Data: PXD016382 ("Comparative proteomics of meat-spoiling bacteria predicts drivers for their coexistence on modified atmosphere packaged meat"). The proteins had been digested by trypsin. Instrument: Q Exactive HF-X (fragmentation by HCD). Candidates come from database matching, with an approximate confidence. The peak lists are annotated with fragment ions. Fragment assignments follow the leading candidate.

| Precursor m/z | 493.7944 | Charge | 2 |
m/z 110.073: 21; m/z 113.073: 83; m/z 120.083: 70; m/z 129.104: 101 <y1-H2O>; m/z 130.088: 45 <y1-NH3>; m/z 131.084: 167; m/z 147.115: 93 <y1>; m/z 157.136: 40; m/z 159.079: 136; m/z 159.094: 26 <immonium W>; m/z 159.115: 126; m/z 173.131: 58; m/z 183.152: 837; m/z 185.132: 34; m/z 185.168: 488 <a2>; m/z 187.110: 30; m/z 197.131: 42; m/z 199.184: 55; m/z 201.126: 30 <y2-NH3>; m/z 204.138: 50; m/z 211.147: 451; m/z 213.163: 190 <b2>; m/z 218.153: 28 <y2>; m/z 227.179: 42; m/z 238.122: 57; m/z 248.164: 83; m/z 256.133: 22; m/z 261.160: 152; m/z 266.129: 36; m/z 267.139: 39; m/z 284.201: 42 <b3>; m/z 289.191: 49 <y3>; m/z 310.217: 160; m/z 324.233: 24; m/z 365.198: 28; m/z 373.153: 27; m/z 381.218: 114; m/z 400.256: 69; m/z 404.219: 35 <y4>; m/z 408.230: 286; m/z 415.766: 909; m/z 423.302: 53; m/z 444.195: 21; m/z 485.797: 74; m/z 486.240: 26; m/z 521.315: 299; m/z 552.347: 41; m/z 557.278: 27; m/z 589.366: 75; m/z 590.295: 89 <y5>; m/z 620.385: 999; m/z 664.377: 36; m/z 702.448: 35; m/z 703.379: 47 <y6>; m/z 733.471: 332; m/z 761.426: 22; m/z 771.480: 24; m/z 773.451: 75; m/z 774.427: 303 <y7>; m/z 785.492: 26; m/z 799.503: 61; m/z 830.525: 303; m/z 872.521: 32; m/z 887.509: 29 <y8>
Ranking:
1) VIAIWN(+0.98)AAK, probability 0.99
Elemental formula: C47H75N11O12; Mass error: +14.8 ppm; Intensity explained: 19%; Backbone bonds with an ion: 8 of 8; Source protein: DNA-directed RNA polymerase subunit beta' (rpoC, P77839); Position in protein: 701-709; Order taken from the database: none